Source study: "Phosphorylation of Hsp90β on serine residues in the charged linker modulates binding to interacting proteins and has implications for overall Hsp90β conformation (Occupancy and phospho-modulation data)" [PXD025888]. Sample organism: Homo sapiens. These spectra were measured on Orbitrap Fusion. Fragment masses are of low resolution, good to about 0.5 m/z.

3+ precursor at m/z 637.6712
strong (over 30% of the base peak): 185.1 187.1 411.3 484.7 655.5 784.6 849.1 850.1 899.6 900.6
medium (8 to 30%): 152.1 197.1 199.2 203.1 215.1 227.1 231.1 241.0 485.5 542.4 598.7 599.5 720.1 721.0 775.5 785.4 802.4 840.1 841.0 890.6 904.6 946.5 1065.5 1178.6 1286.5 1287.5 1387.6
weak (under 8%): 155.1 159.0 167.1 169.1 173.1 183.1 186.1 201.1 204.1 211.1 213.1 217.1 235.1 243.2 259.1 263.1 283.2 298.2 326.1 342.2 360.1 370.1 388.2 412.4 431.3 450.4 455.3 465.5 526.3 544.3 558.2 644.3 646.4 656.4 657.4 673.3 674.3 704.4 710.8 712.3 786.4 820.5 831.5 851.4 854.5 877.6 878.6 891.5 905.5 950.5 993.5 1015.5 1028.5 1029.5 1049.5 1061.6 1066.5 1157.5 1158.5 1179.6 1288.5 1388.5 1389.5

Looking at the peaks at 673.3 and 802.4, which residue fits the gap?
Gap: 129.1 | Match: glutamate (E) | Residue mass: 129.0

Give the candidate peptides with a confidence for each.
LTEEELLDR[+10.0083]EFDLLR[+10.0083]
Posterior probability: 0.99

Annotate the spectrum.
y1-H2O at 167.1 | y1 at 185.1 | a2 at 187.1 | b2-H2O at 197.1 | b2 at 215.1 | y2 at 298.2 | b3-H2O at 326.1 | y3 at 411.3 | y3 M+1 at 412.4 | y7²⁺ at 484.7 | y4 at 526.3 | y8²⁺ at 542.4 | y9²⁺ at 598.7 | y10²⁺ at 655.5 | y5 at 673.3 | y5 M+1 at 674.3 | y11²⁺ at 720.1 | y12-H2O²⁺ at 775.5 | y12²⁺ at 784.6 | y6 at 802.4 | y13-H2O²⁺ at 840.1 | y13²⁺ at 849.1 | y14-H2O²⁺ at 890.6 | y14²⁺ at 899.6 | y8-H2O at 1065.5 | y8-H2O M+1 at 1066.5 | y9-H2O at 1178.6 | y9-H2O M+1 at 1179.6

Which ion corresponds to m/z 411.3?
The peak at m/z 411.3 is assigned to y3, which represents the last 3 residues (LLR), charge 1+.